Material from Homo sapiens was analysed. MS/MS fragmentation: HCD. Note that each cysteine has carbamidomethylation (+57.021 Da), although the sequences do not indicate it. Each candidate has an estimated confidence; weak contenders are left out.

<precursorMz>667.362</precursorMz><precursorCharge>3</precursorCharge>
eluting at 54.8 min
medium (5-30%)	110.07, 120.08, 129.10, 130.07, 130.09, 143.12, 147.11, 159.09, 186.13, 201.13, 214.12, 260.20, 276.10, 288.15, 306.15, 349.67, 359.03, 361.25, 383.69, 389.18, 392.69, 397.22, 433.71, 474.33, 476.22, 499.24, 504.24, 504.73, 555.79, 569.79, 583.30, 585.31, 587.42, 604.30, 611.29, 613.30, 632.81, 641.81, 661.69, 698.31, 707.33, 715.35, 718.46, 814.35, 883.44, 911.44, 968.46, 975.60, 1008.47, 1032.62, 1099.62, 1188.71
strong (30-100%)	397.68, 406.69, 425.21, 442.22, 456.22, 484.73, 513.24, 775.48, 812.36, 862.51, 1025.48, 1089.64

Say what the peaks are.
147.11 (y1 +K) | 260.20 (y2 +L) | 361.25 (y3 +T) | 474.33 (y4 +L) | 587.42 (y5 +I) | 718.46 (y6 +M) | 775.48 (y7 +G) | 862.51 (y8 +S) | 975.60 (y9 +L) | 1032.62 (y10 +G) | 1089.64 (y11 +G) | 1188.71 (y12 +V) | 288.15 (b2 +RM) | 425.21 (b3 +H) | 611.29 (b4 +W) | 306.15 (b4^2+) | 349.67 (b5^2+ +S) | 812.36 (b6 +N) | 406.69 (b6^2+) | 911.44 (b7 +V) | 456.22 (b7^2+) | 968.46 (b8 +G) | 484.73 (b8^2+) | 1025.48 (b9 +G) | 513.24 (b9^2+) | 569.79 (b10^2+ +L) | 613.30 (b11^2+ +S) | 641.81 (b12^2+ +G) | 707.33 (b13^2+ +M) | 129.10 (y1-H2O) | 130.09 (y1-NH3) | 397.68 (b6-H2O^2+) | 476.22 (b8-NH3^2+) | 504.24 (b9-H2O^2+) | 504.73 (b9-NH3^2+) | 604.30 (b11-H2O^2+) | 632.81 (b12-H2O^2+) | 397.22 (a3) | 583.30 (a4) | 883.44 (a7) | 661.69 (prec-NH3^3+) | 186.13 (NV-CO internal) | 201.13 (LS internal) | 214.12 (NV internal) | 276.10 (SGM internal) | 110.07 (immonium H) | 159.09 (immonium W)

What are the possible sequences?
RMHWSNVGGLSGMILTLK (very strong, 99%)

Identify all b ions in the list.
b2, b3, b4, b5, b6, b7, b8, b9, b10, b11, b12 and b13.

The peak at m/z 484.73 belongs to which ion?
The peak at m/z 484.73 is b8^2+: the first 8 residues (RMHWSNVG), charge 2+.